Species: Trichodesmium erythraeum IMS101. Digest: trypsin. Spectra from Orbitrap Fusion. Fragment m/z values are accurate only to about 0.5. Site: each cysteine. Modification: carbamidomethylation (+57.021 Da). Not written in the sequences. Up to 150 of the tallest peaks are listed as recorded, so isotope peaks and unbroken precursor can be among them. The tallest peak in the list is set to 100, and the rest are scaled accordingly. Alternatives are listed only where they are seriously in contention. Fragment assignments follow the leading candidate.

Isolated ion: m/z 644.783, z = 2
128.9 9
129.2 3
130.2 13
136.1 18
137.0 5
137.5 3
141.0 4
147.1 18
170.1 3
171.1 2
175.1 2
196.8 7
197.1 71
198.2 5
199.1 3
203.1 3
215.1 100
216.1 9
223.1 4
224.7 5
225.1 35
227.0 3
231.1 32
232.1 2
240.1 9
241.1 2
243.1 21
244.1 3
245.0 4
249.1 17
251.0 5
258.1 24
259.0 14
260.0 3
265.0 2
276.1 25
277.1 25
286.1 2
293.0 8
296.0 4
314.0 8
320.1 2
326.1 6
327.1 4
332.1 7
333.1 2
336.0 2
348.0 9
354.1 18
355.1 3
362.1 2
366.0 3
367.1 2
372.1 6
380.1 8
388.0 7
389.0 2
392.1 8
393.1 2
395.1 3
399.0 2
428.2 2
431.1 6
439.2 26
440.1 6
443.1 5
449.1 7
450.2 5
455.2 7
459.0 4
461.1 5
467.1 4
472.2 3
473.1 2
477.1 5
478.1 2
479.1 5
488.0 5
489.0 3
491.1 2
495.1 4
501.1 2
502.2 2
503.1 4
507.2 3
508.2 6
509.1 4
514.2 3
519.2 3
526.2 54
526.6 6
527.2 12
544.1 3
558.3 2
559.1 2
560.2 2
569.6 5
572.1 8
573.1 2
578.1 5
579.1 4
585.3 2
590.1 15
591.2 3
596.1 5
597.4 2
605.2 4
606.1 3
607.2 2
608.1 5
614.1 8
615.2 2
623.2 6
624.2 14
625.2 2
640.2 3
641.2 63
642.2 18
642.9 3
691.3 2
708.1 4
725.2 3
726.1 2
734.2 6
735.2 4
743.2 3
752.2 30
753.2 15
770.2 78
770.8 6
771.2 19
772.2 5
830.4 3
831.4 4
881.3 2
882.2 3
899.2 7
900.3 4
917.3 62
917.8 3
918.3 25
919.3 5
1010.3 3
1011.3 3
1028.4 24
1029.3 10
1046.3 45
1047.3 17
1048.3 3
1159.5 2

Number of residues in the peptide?
Residues: 10.

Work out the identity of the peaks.
136.1 imm(Y) | 147.1 y1 | 215.1 a2 | 225.1 b2-H2O | 243.1 b2 | 258.1 y2-H2O | 276.1 y2 | 354.1 b3-H2O | 355.1 b3-H2O isotope | 372.1 b3 | 439.2 y3 | 440.1 y3 isotope | 508.2 y4-H2O | 519.2 b4 | 526.2 y4 | 623.2 y5-H2O | 624.2 y5-NH3 | 625.2 y5-NH3 isotope | 641.2 y5 | 642.2 y5 isotope | 752.2 y6-H2O | 770.2 y6 | 917.3 y7 | 1028.4 y8-H2O | 1046.3 y8 | 1047.3 y8 isotope | 1159.5 y9

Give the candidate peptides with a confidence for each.
- ELEFEDSYEK 99%